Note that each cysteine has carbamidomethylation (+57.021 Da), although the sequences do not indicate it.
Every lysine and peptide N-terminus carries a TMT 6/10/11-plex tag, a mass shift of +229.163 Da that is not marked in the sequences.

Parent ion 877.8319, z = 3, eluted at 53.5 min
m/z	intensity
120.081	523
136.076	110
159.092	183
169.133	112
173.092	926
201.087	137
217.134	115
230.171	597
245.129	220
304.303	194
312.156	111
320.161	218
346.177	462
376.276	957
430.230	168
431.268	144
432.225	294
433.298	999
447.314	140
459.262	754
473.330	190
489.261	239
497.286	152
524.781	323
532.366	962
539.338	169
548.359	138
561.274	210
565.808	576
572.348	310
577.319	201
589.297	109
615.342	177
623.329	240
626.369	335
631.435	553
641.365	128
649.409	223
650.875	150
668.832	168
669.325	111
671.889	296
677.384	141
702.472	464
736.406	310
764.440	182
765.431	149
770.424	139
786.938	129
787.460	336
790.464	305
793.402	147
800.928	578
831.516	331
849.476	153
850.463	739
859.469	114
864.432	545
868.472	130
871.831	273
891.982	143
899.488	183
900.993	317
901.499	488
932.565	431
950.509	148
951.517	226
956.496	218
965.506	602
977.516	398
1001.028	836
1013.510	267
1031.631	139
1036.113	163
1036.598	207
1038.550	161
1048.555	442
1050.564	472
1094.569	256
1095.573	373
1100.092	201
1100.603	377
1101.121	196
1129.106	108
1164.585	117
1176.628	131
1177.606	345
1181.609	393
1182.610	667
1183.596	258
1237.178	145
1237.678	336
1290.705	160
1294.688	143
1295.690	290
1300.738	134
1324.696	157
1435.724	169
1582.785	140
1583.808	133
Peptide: SDEPKDVIEEVTEAVVGK
Confidence in the match: confident
Mods: only the fixed ones; Elemental formula: C107[13C]12H198N23[15N]3O39; Monoisotopic mass: 2630.4623 Da; Mass error: +4.4 ppm; Matched intensity: 43%; Backbone bonds with an ion: 14 of 17; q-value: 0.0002; Protein's organism: Rattus norvegicus; Measured neutral mass: 2630.474 Da; Order not shown by the fragments: S1-D2, P4-D6
Identified fragments: intact tag at 230.171 | y1+ at 376.276 | b2+ at 432.225 | y2+ at 433.298 | y3+ at 532.366 | b3+ at 561.274 | b6++ at 565.808 | b7++ at 615.342 | y4+ at 631.435 | b8++ at 671.889 | y5+ at 702.472 | b9++ at 736.406 | b10++ at 800.928 | y6+ at 831.516 | b11++ at 850.463 | precursor-H2O+++ at 871.831 | b12-H2O++ at 891.982 | b12++ at 900.993 | b12++ M+1 at 901.499 | y7+ at 932.565 | b13-H2O++ at 956.496 | b13++ at 965.506 | b14++ at 1001.028 | y8+ at 1031.631 | y15++ at 1036.113 | b15++ at 1050.564 | b16++ at 1100.092 | b16++ M+1 at 1100.603 | b10-NH3+ at 1583.808

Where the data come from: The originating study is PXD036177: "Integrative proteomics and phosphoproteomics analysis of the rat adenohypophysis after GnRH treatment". Source species: Rattus norvegicus. Sample details: material: adenohypophysis; multiplexed conditions: negative control and GnRH (gonadorelin) treated. The proteins were cleaved with trypsin. How were the spectra acquired? On Q Exactive HF, using HCD.